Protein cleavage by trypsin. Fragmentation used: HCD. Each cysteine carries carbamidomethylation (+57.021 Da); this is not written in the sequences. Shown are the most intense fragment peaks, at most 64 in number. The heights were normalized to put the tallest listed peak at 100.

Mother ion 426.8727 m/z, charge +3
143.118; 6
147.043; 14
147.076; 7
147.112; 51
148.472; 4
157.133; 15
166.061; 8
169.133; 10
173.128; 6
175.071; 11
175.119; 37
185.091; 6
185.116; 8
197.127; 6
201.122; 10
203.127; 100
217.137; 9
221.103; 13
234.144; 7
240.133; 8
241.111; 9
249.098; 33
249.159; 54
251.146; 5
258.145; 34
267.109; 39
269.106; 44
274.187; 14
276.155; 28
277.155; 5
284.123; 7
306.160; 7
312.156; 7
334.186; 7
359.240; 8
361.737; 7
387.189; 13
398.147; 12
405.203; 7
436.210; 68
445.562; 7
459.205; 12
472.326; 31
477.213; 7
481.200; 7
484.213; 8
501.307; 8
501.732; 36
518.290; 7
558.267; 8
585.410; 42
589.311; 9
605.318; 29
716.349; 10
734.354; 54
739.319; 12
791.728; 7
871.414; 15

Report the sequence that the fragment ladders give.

The precursor ion at m/z 426.8727 carries charge 3+, so its neutral mass is 1277.596 Da.

Series: y; read from: C-terminus; start: water plus a proton (19.018):
y1 147.112: +128.094 = K
y2 276.155: +129.043 = E
y3 405.203: +129.048 = E
y4 518.290: +113.087 = L/I
y5 605.318: +87.028 = S
y6 734.354: +129.036 = E
y7 871.414: +137.060 = H
Spacing between the final y ion and MH+: 407.19 = a stretch of undetermined residues

So far the sequence reads {407.19}HESLEEK, with masses in place of the unread parts. Read L as L or I.

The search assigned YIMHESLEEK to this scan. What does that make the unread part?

407.19 Da is YIM, whose residues add up to 407.188.
Whole peptide: calculated 1277.596 Da, measured 1277.596.

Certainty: 99%
Peak assignments:
- 147.112: y1
- 249.159: a2
- 258.145: y2-H2O
- 276.155: y2
- 277.155: b2
- 387.189: y3-H2O
- 398.147: int. MHE
- 405.203: y3
- 436.210: y7++
- 501.732: y8++
- 518.290: y4
- 558.267: y9++
- 605.318: y5
- 716.349: y6-H2O
- 734.354: y6
- 871.414: y7